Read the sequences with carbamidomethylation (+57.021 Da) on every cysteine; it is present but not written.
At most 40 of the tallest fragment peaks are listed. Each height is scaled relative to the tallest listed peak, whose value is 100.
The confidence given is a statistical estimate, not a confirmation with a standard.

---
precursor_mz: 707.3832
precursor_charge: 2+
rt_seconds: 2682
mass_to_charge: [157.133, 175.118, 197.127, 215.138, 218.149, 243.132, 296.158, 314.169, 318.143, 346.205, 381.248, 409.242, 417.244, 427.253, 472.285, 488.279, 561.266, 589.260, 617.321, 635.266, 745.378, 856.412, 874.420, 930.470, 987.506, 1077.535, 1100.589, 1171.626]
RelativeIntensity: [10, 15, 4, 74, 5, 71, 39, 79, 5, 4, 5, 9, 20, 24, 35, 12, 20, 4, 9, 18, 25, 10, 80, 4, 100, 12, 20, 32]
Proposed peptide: EIAIIEQEAAQAK (firm, 99%)
PTMs: none | Formula: C61H104N16O22 | Mass error: +0.5 ppm | Cleavages seen: 10 of 12 | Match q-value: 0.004
Interpreted peaks:
ion	m/z
y9	987.506
y8	874.420
b3	314.169
a2	215.138
b2	243.132
b3-H2O	296.158
y11	1171.626
y7	745.378
b4	427.253
y10	1100.589
y4	417.244
y5	488.279
y8-H2O	856.412
y6	617.321
b4-H2O	409.242
y2	218.149
y3	346.205

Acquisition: enzyme=trypsin. Note that the instrument was Q Exactive.